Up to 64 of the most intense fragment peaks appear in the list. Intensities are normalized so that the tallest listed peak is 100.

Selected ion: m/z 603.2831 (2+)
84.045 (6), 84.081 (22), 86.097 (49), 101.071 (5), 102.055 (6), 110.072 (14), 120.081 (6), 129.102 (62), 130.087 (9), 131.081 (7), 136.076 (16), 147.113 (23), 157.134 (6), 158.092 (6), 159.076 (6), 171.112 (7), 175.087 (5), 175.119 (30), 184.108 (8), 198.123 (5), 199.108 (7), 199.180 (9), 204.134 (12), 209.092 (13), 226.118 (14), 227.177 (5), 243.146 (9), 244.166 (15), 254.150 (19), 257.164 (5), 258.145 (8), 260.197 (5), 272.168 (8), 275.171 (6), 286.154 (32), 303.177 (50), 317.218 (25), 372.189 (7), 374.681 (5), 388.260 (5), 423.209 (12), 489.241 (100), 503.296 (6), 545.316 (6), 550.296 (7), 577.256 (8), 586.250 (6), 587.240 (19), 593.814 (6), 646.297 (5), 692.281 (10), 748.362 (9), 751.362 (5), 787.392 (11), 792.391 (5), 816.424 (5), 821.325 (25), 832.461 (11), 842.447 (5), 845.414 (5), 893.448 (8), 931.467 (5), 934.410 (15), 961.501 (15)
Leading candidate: ASLIEDEGESR
Certainty: 99%
Modifications: none | Monoisotopic mass: 1204.5572 Da | Error: -4.6 ppm | Explained intensity: 23% | Bond coverage: 6 of 10 | Measured neutral mass: 1204.552 Da | Order not shown by the fragments: A1-S2, E7-S10
Ion assignments: 175.119 y1, 577.256 y5, 692.281 y6, 821.325 y7, 934.410 y8, 159.076 b2, 158.092 y1-NH3, 254.150 b3-H2O, 131.081 a2, 244.166 a3, 84.045 imm(E-H2O), 86.097 imm(L/I), 102.055 imm(E)

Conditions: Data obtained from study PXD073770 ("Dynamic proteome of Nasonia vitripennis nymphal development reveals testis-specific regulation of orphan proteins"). The biological source of the sample is Nasonia vitripennis. Protease used: trypsin. Note that the instrument was Q Exactive HF.